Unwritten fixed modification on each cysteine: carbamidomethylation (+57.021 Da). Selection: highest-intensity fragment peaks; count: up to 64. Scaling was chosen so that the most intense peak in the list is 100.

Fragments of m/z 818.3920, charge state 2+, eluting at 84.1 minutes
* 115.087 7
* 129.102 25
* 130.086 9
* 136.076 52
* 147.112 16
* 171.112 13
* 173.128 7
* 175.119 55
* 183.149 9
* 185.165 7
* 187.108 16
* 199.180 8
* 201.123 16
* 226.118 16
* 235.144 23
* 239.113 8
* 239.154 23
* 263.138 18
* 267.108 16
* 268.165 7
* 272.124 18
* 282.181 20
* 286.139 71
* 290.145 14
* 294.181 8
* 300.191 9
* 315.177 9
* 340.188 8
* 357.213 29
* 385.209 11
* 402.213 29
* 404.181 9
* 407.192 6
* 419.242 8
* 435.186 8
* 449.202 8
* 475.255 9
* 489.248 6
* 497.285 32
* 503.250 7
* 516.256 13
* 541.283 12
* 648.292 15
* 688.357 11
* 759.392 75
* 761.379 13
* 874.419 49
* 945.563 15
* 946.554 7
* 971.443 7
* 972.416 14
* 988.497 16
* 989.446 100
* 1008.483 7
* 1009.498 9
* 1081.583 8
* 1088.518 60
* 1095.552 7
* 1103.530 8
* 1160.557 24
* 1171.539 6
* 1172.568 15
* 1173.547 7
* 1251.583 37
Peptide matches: {"LGDVYVN[Deamidated]DAFGTAHR": 0.99}
Mods: deamidation on N7 | Error: +0.3 ppm | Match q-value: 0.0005 | Observed mass: 1634.769 Da
Fragment ions:
136.076 → imm Y
171.112 → b2
175.119 → y1
235.144 → internal-VY-28
263.138 → internal-VY
272.124 → internal-GDV
286.139 → b3
357.213 → a4
385.209 → b4
435.186 → internal-GDVY
541.283 → y5
688.357 → y6
759.392 → y7
874.419 → y8
971.443 → y9-18
972.416 → y9-17
989.446 → y9
1088.518 → y10
1251.583 → y11

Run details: The analysed material came from Schistosoma mansoni. The sample: material: male head; time: adult, 45 days after mouse infection; sex: male. The digestion used trypsin.